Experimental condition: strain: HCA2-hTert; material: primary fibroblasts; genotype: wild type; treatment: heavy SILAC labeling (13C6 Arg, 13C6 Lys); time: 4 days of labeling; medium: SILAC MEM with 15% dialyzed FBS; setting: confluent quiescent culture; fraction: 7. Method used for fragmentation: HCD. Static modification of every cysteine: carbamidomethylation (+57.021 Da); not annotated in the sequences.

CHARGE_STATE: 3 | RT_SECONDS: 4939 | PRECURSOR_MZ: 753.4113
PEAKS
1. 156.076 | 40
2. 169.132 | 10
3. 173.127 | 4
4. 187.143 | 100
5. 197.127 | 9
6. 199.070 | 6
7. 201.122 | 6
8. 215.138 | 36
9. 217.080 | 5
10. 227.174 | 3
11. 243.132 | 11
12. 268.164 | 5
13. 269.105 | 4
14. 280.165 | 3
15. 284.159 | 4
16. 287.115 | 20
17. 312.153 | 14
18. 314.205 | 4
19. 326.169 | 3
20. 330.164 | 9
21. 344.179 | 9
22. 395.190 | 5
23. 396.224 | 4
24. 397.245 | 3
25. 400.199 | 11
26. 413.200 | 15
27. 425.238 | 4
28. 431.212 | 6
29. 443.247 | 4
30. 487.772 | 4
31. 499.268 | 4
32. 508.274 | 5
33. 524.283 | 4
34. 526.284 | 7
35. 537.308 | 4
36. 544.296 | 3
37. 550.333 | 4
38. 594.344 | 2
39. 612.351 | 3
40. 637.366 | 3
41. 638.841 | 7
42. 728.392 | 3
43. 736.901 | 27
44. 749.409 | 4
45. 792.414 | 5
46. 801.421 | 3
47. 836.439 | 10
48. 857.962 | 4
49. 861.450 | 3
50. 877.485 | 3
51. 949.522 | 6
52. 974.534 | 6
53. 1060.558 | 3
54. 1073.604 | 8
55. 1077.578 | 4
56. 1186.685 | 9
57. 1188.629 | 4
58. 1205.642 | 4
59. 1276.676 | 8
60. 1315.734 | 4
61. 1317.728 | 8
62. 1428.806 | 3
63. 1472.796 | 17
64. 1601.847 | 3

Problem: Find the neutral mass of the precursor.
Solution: 2257.212 Da, which is the difference m/z − 1.00728 multiplied by 3.

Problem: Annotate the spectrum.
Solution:
y1 +H	156.08
y2 +M	287.12
y3 +I	400.20
y4 +V	499.27
y5 +L	612.35
y6 +H	749.41
y7 +S	836.44
y8 +I	949.52
y9 +Q	1077.58
y10 +Q	1205.64
y11 +A	1276.68
y11++	638.84
y13 +PV	1472.80
y13++	736.90
y14 +E	1601.85
y14++	801.42
y15++ +L	857.96
b2 +TI	215.14
b3 +E	344.18
b4 +S	431.21
b5 +I	544.30
y2-H2O	269.11
y9-NH3	1060.56
y13-NH3++	728.39
y14-H2O++	792.41
b2-H2O	197.13
b3-H2O	326.17
b4-H2O	413.20
b5-H2O	526.28
a2	187.14
internal-SI-CO	173.13
internal-ES-H2O	199.07
internal-SI	201.12
internal-ES	217.08
internal-IL	227.17
internal-IE	243.13
internal-PVA	268.16
internal-IES-H2O	312.15
internal-SIL	314.21
internal-IES	330.16
internal-PVAQ	396.22
internal-IESI	443.25
internal-PVAQQ	524.28
internal-PVAQQI	637.37

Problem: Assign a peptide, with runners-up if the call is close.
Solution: TIESILEPVAQQISHLVIMH (confident)

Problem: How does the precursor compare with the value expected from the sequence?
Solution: By calculation the m/z is 753.4120, which means an error of -0.9 ppm.

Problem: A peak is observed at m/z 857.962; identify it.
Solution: m/z 857.962: y15++, the last 15 residues (LEPVAQQISHLVIMH), charge 2+.

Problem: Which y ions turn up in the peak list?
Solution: y1, y2, y3, y4, y5, y6, y7, y8, y9, y10, y11, y13, y14 and y15.